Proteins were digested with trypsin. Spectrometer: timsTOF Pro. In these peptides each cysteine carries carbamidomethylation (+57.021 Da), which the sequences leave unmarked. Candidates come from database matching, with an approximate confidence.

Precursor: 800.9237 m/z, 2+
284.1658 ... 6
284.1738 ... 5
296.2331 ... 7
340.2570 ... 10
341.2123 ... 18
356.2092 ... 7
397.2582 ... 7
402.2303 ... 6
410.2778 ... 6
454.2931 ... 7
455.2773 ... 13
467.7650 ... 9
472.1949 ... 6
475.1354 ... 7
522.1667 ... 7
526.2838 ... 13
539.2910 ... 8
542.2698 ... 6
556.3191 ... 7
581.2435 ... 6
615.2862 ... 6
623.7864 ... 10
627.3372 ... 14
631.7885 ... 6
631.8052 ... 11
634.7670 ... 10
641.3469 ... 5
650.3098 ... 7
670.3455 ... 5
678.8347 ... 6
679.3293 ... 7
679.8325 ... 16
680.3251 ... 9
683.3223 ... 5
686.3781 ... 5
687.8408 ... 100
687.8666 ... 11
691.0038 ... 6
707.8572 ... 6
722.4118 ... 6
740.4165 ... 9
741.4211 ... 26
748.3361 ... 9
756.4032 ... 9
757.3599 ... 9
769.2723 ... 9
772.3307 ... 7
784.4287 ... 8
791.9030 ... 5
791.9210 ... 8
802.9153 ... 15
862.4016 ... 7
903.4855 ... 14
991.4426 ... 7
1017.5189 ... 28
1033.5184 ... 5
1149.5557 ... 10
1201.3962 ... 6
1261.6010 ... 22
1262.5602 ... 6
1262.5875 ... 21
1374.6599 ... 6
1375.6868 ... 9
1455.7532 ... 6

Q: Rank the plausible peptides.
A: LILN(+0.98)ENYLTELHK [0.95]

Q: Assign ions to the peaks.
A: [(284.1738, "y2"), (397.2582, "y3"), (526.2838, "y4"), (627.3372, "y5"), (740.4165, "y6"), (903.4855, "y7"), (1017.5189, "y8"), (1261.6010, "y10"), (1374.6599, "y11"), (687.8408, "y11^2"), (340.2570, "b3"), (455.2773, "b4"), (722.4118, "y6-H2O"), (678.8347, "y11-H2O^2"), (679.3293, "y11-NH3^2"), (791.9210, "parent-H2O^2")]

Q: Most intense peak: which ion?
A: At m/z 687.8408: y11^2, corresponding to the last 11 residues (LNENYLTELHK), charge 2+.

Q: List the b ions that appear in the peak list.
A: b3 and b4.

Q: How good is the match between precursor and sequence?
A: Since the calculated m/z is 800.9327, the error works out to -11.2 ppm.